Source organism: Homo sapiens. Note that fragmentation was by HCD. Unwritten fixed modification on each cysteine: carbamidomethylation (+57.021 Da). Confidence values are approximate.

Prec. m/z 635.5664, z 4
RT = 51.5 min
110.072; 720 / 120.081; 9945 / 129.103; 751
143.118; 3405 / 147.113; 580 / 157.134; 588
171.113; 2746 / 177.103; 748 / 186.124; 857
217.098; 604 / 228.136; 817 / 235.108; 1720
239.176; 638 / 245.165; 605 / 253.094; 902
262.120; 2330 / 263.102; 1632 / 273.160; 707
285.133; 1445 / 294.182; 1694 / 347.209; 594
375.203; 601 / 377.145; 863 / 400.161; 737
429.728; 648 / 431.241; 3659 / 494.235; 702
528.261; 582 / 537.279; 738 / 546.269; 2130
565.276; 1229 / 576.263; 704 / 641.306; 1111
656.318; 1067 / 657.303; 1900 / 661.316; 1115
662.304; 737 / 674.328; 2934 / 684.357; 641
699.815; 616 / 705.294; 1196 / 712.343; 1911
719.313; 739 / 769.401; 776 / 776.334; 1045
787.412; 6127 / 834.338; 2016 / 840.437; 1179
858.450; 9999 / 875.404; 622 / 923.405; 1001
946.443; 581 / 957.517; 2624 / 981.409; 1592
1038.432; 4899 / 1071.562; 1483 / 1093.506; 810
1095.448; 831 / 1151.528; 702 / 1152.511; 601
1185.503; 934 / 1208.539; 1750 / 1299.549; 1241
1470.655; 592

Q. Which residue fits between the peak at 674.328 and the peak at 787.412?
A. Difference 113.084, in line with leucine or isoleucine (L/I) (residue mass 113.084).

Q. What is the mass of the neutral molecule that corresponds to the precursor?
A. In daltons, 2538.236, from (m/z − 1.00728) × 4.

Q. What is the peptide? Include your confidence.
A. IGIGFGDRGDAFDFNVALQDHFK (99%)

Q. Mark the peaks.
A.
858.45  y_7
120.08  F immonium
787.41  y_6
431.24  y_3
143.12  a_2
674.33  y_5
171.11  b_2
957.52  y_8
262.12  int(FN)
546.27  y_4
657.30  y_5-NH3
235.11  int(FD-CO)
294.18  y_2
263.10  int(FD)
1071.56  y_9
285.13  int(HF)
840.44  y_7-H2O
661.32  b_13^2
656.32  y_5-H2O
253.09  int(DH)
377.15  int(DFN)
228.14  int(GIG)
769.40  y_6-H2O
129.10  y_1-H2O
400.16  int(DHF)
110.07  H immonium
494.24  int(LQDH)
429.73  y_7^2
375.20  int(GIGF)
528.26  y_4-H2O
147.11  y_1

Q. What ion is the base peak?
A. At m/z 858.450 the ion is y_7, which denotes the last 7 residues (ALQDHFK), charge 1+.

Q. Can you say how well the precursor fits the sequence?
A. Since the calculated m/z is 635.5646, the error works out to +2.9 ppm.

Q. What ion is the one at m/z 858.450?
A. m/z 858.450 is labelled y_7, which refers to the last 7 residues (ALQDHFK), charge 1+.

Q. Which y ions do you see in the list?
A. y1, y2, y3, y4, y5, y6, y7, y8 and y9.